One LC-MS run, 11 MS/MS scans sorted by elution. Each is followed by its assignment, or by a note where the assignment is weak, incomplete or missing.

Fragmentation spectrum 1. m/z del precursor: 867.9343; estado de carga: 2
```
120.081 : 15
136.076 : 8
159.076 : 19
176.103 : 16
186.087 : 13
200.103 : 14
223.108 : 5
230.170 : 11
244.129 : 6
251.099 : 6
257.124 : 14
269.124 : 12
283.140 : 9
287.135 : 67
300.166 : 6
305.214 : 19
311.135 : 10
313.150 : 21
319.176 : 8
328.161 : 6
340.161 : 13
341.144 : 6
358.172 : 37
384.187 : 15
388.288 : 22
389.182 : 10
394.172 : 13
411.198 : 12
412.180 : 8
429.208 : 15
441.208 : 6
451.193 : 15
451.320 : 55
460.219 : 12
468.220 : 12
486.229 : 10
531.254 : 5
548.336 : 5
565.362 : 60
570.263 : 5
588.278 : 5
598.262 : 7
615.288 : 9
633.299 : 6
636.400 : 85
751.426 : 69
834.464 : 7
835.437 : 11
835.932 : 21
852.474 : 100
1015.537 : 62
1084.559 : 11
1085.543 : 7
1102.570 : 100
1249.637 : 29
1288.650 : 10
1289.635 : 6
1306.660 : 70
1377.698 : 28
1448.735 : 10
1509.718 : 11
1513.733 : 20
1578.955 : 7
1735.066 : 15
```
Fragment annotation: none
Possible peptides: no reliable match

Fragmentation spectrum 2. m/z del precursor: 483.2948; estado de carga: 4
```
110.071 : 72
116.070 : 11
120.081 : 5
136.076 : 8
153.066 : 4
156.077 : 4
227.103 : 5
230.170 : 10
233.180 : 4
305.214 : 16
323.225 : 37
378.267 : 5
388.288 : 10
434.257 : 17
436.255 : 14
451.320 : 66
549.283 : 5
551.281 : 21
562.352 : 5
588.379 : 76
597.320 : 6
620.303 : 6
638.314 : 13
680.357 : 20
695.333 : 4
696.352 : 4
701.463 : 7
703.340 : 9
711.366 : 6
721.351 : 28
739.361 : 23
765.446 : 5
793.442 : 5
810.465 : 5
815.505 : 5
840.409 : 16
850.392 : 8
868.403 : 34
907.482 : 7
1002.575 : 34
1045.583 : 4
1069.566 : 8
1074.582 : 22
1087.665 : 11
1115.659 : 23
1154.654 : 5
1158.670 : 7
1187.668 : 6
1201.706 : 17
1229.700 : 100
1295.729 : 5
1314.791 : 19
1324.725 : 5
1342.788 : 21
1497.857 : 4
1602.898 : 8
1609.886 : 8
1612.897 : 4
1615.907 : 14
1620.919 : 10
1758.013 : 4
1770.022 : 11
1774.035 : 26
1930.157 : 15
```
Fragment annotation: {"451.320": "y1", "588.379": "y2", "701.463": "y3", "434.257": "b1", "549.283": "b2", "1229.700": "b5", "1342.788": "b6", "1201.706": "a5", "1314.791": "a6", "1930.157": "p", "110.071": "imm H", "120.081": "imm F", "305.214": "tag ion"}
Possible peptides:
1. [TMTpro]-EDK[TMTpro]TFLHK[TMTpro] 85%
2. something else 15%

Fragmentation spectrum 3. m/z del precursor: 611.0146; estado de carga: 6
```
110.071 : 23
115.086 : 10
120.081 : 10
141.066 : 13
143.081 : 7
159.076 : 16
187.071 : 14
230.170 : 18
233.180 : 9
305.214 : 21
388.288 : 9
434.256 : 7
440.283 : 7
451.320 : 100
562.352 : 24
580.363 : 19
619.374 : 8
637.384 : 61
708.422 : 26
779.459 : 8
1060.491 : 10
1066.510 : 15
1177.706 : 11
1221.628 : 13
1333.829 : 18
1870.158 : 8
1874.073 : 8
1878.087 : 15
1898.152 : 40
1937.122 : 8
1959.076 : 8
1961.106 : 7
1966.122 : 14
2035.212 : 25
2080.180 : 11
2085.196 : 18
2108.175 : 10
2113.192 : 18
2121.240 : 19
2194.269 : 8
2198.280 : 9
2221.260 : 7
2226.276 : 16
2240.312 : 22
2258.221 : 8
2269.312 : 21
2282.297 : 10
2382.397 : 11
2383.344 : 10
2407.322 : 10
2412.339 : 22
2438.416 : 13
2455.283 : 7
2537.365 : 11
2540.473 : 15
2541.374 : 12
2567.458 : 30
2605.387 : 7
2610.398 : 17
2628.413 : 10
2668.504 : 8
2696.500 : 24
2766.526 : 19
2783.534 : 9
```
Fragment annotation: none
Possible peptides: no confident match

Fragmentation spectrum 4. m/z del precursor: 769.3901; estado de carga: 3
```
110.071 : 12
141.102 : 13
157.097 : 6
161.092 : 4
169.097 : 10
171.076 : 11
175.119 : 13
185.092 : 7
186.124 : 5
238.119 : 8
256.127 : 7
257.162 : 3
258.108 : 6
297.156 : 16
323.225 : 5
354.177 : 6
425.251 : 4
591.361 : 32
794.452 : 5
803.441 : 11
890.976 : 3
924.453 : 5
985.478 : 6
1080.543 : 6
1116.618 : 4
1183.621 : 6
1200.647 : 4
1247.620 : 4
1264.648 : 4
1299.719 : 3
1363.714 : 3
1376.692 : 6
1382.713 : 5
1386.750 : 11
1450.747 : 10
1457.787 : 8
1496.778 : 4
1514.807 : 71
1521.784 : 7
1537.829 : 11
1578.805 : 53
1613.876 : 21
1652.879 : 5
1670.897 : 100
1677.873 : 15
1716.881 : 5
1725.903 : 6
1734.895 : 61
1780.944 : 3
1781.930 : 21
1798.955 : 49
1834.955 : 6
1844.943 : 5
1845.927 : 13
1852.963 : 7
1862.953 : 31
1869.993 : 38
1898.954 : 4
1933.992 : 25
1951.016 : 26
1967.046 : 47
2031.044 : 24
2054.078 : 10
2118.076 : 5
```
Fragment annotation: none
Possible peptides: unidentified

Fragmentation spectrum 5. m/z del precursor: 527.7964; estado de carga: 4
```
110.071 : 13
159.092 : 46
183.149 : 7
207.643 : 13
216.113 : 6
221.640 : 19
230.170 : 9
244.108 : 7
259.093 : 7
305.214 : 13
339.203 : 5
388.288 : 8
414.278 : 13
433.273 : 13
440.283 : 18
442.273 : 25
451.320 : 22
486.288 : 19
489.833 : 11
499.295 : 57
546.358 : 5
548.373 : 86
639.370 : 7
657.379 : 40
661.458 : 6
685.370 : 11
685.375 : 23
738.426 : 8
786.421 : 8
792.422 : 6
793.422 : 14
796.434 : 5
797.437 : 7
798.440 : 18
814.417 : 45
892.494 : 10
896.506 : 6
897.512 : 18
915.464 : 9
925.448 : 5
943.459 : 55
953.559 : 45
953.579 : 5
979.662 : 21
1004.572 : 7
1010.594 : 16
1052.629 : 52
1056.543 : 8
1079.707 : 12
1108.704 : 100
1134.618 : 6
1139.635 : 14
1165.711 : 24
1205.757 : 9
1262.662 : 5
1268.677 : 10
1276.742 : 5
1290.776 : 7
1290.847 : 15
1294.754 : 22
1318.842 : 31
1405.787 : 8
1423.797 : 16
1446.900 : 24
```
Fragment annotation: none
Possible peptides: none found

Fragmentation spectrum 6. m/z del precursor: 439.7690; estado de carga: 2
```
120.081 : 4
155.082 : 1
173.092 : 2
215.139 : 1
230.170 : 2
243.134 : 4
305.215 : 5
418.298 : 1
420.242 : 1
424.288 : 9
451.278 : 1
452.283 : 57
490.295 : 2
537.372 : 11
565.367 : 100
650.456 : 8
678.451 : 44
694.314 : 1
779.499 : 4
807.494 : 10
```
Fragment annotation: none
Possible peptides: none found

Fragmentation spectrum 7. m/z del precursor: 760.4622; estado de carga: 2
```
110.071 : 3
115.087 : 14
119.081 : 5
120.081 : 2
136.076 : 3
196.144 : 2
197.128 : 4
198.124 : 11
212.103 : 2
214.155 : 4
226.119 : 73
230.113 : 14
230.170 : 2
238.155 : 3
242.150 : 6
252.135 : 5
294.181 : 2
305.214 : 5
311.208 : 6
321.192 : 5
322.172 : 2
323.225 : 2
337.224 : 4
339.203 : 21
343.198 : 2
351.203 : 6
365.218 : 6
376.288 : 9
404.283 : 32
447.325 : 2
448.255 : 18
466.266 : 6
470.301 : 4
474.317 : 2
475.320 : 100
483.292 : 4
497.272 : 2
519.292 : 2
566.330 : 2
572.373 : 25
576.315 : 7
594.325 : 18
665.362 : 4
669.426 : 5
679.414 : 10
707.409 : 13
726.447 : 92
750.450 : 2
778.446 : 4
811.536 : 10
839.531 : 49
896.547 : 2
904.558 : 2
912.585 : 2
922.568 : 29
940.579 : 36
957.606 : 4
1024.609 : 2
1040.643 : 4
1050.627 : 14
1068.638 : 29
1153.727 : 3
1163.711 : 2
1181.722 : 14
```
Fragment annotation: none
Possible peptides: no reliable match

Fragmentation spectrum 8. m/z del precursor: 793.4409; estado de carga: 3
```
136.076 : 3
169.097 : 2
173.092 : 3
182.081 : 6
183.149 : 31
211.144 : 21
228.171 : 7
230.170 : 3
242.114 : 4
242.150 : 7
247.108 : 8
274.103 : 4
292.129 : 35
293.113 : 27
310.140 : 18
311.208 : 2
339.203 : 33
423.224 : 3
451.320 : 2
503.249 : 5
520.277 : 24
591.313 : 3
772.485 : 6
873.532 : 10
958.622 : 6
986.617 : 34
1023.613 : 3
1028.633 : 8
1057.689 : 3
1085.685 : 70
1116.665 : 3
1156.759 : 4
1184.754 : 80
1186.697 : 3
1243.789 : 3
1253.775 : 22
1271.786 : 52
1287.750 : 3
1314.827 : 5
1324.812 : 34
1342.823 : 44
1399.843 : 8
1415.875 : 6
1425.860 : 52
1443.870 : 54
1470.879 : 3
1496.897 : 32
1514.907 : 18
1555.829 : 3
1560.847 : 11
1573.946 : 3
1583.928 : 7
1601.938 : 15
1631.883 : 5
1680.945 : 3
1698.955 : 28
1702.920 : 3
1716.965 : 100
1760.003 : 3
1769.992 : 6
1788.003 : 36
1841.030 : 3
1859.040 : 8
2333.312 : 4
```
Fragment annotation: none
Possible peptides: unknown

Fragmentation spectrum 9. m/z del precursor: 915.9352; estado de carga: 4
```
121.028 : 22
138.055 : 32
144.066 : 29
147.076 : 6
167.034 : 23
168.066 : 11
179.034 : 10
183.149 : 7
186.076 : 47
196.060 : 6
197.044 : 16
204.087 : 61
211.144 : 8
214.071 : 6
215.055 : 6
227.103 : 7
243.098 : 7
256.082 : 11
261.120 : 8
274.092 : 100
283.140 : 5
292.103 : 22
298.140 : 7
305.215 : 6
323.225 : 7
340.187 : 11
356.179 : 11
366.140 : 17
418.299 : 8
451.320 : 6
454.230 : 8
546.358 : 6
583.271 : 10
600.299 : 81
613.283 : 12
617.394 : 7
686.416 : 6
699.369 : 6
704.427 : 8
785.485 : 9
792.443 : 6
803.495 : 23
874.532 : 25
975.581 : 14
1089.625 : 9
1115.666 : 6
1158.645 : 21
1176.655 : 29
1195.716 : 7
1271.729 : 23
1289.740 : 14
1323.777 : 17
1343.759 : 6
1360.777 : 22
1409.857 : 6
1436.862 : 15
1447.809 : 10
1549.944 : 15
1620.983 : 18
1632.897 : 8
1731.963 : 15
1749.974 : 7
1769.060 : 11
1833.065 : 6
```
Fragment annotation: none
Possible peptides: none found

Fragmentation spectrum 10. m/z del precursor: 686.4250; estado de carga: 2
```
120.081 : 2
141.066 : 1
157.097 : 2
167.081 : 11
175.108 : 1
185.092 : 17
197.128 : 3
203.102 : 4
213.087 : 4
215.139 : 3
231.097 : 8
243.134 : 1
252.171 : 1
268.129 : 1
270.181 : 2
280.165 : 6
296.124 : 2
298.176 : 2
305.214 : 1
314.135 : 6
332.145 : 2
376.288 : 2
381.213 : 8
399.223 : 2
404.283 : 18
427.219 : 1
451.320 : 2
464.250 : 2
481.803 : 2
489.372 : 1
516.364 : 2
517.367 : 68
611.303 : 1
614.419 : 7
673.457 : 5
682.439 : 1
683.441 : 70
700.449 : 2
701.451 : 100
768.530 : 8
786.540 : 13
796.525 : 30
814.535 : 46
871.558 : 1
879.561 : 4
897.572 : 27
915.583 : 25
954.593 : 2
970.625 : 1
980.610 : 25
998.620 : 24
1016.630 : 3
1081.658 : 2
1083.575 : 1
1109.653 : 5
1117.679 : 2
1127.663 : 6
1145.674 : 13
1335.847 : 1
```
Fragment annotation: none
Possible peptides: no reliable match

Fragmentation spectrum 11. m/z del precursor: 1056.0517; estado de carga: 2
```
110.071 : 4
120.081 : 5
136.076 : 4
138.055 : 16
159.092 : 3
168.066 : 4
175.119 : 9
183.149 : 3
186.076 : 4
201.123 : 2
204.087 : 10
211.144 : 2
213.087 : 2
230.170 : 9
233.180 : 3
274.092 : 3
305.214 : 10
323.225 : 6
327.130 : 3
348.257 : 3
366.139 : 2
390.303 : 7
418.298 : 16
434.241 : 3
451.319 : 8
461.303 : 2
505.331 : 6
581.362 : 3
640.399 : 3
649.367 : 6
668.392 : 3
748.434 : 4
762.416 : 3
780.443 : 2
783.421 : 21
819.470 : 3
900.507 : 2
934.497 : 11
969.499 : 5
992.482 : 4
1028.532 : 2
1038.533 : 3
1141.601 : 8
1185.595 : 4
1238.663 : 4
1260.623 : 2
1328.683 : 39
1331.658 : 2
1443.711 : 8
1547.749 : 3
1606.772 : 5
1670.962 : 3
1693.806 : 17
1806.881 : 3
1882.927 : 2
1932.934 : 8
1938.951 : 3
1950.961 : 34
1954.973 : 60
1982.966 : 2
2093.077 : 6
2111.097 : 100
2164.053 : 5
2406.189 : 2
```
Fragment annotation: none
Possible peptides: unknown

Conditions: Species sampled: Rattus norvegicus. Sample details: material: hippocampus; time: young adult (8 weeks old at start); tmt mix: ethanol gavage and water gavage rats; fraction: 16. Protease: trypsin. Spectra were acquired on Q Exactive HF.